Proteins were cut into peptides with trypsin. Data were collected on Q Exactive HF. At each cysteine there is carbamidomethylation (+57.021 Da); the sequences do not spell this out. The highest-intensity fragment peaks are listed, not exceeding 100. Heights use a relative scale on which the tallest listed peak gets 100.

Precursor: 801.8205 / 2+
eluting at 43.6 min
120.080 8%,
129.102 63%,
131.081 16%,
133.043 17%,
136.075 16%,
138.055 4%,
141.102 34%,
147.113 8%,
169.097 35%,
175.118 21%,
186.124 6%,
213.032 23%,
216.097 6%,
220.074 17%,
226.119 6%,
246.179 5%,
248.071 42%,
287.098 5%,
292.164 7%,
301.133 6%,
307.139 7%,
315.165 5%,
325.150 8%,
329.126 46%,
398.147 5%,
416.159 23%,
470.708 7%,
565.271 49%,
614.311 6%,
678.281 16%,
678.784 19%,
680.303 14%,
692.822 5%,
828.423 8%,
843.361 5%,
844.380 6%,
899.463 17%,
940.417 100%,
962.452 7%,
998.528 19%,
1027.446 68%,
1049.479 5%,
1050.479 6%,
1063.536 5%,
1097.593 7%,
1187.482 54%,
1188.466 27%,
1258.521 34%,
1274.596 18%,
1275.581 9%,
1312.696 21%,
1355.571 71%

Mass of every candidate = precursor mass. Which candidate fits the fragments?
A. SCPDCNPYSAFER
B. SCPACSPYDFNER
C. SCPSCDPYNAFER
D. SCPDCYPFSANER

B, peptide SCPACSPYDFNER. Matched b and y ions per candidate: 5 for A, 13 for B, 5 for C and 5 for D.

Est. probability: 99%
Matched peaks:
mz,ion
120.080,immonium F
133.043,immonium C(cam)
136.075,immonium Y
141.102,internal-PA-CO
169.097,internal-PA
175.118,y1
220.074,a2
248.071,b2
329.126,internal-CPA
398.147,b4-H2O
416.159,b4
470.708,y7++
565.271,y4
678.281,y11++
678.784,y11++ iso1
680.303,y5
843.361,y6
940.417,y7
1027.446,y8
1187.482,y9
1258.521,y10
1355.571,y11